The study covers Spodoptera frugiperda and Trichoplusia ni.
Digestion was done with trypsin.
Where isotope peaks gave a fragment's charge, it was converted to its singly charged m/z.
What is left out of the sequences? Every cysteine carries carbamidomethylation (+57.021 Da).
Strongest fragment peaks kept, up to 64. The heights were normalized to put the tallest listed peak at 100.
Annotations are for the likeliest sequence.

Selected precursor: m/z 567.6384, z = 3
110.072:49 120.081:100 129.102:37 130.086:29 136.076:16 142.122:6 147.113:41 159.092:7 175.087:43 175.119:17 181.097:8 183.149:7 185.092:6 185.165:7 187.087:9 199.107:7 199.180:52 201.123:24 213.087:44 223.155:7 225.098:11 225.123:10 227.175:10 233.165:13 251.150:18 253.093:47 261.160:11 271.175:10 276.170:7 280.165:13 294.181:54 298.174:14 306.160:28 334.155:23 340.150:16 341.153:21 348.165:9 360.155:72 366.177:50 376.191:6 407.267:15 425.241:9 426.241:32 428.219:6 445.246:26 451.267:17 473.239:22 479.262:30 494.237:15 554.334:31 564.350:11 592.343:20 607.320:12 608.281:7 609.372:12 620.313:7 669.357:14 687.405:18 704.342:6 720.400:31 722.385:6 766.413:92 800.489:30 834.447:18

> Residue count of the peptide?
Residues: 14.

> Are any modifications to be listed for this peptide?
No, none to report.

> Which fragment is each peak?
147.113 (y1+); 294.181 (y2+); 407.267 (y3+); 554.334 (y4+); 669.357 (y5+); 766.413 (y6+); 227.175 (b2+); 479.262 (b4+); 592.343 (b5+); 720.400 (b6+); 834.447 (b7+); 129.102 (y1-H2O+); 130.086 (y1-NH3+); 276.170 (y2-H2O+); 199.180 (a2+); 451.267 (a4+); 564.350 (a5+); 181.097 (int(TP-H2O)); 185.092 (int(PD-CO)); 199.107 (int(TP)); 213.087 (int(PD)); 223.155 (int(HL-CO)); 225.098 (int(DH-CO)); 233.165 (int(FL-CO)); 251.150 (int(HL)); 253.093 (int(DH)); 261.160 (int(FL)); 360.155 (int(PDF)); 366.177 (int(LDH)); 473.239 (int(PDFL)); 494.237 (int(DHLQ)); 110.072 (immonium H); 120.081 (immonium F)

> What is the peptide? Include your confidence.
1. LLDHLQNTPDFLFK [99%]